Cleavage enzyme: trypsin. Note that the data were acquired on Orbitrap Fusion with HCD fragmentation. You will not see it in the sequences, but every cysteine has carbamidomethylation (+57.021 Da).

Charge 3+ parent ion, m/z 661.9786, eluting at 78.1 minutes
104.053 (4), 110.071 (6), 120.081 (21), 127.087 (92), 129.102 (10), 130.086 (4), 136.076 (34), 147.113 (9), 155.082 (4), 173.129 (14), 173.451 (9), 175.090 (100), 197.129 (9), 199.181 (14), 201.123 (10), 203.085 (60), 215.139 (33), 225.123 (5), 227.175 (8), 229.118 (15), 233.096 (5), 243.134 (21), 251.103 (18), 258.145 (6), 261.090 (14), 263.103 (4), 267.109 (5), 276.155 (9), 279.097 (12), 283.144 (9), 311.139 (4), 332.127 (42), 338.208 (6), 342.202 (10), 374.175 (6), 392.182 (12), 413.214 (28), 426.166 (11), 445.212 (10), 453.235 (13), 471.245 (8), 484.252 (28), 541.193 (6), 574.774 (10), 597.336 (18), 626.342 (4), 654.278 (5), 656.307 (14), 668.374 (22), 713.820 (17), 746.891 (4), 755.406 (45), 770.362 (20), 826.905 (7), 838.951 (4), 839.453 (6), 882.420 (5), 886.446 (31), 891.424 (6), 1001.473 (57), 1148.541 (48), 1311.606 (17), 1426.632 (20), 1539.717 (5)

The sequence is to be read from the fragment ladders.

From precursor m/z 661.9786 and charge 3+, the neutral mass comes to 1982.914 Da.

The y-ion series, read from the C-terminus, with a start of 19.018 (water plus a proton):
y1 147.113: +128.095 = K
y2 276.155: +129.042 = E
y3 413.214: +137.059 = H
y4 484.252: +71.038 = A
y5 597.336: +113.084 = L/I
y6 668.374: +71.038 = A
y7 755.406: +87.032 = S
y8 886.446: +131.040 = M
y9 1001.473: +115.027 = D
y10 1148.541: +147.068 = F
y11 1311.606: +163.065 = Y
y12 1426.632: +115.026 = D
y13 1539.717: +113.085 = L/I
From the end of the y ladder to the whole peptide (MH+): 444.20 = an unassigned stretch

From a start of one proton (1.007), the b ions read from the N-terminal end:
b2 203.085: +202.078 = a gap (could be A + M, or D + S, or T + T, in either order)
b3 332.127: +129.042 = E
b4 445.212: +113.085 = L/I

Putting the steps together: [202.078 Da]ELLDYFDMSALAHEK. This is not a full sequence. L stands for leucine or isoleucine, which have the same mass.

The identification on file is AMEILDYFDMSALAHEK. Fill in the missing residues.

202.078 Da is AM, whose residues add up to 202.078.
The peptide's calculated mass is 1982.912 Da.

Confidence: very strong
Interpreted peaks:
y1+: 147.113
y2+: 276.155
y3+: 413.214
y4+: 484.252
y5+: 597.336
y6+: 668.374
y7+: 755.406
y8+: 886.446
y9+: 1001.473
y10+: 1148.541
y10++: 574.774
y11+: 1311.606
y11++: 656.307
y12+: 1426.632
y12++: 713.820
y13+: 1539.717
y13++: 770.362
y14++: 826.905
y15++: 891.424
b2+: 203.085
b3+: 332.127
b4+: 445.212
y1-H2O+: 129.102
y1-NH3+: 130.086
y2-H2O+: 258.145
y15-H2O++: 882.420
a2+: 175.090
internal IL-CO: 199.181
internal LD-CO: 201.123
internal EI-CO: 215.139
internal EI-H2O: 225.123
internal IL: 227.175
internal LD: 229.118
internal ME-CO: 233.096
internal EI: 243.134
internal DY-CO: 251.103
internal ME: 261.090
internal FD: 263.103
internal HE: 267.109
internal DY: 279.097
internal YF-CO: 283.144
internal YF: 311.139
internal ILD: 342.202
internal MEI: 374.175
internal LDY: 392.182
internal DYF: 426.166
internal EILD: 471.245
internal DYFD: 541.193
immonium M: 104.053
immonium H: 110.071
immonium F: 120.081
immonium Y: 136.076